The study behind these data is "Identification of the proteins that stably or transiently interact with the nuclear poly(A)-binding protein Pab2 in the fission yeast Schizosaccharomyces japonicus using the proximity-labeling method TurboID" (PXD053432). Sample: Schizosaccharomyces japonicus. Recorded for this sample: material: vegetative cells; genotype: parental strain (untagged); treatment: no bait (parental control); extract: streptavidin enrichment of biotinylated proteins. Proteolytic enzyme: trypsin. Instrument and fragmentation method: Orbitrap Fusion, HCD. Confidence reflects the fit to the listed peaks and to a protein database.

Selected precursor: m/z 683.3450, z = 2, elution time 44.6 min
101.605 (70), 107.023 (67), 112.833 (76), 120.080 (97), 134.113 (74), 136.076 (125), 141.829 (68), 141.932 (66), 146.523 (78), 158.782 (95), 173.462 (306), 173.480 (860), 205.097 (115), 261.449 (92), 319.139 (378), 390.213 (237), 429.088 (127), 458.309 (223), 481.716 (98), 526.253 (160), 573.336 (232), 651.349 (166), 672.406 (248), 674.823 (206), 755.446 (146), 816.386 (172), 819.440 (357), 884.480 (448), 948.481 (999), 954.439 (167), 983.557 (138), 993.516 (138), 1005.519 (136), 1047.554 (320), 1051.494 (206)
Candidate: FGNVEM(ox)VDGLLR
Probability: 0.99
Formula: C59H96N16O19S
Precursor mass error: -0.3 ppm
Backbone bonds with an ion: 7 of 11
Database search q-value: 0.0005
From protein: acetyl-CoA C-acetyltransferase (erg10, B6JVK0)
Position in protein: 136-147
Organism: Schizosaccharomyces japonicus
Precursor neutral mass: 1364.675 Da
Order not fixed by the main ion series: F1-G2, G9-R12
Assignments: F immonium (120.080); b2 (205.097); b3 (319.139); y4 (458.309); y5 (573.336); parent-CH4SO 2+ (651.349); y6 (672.406); y7-CH4SO (755.446); y7 (819.440); y8-CH4SO (884.480); y8 (948.481); y9-CH4SO (983.557); y9 (1047.554)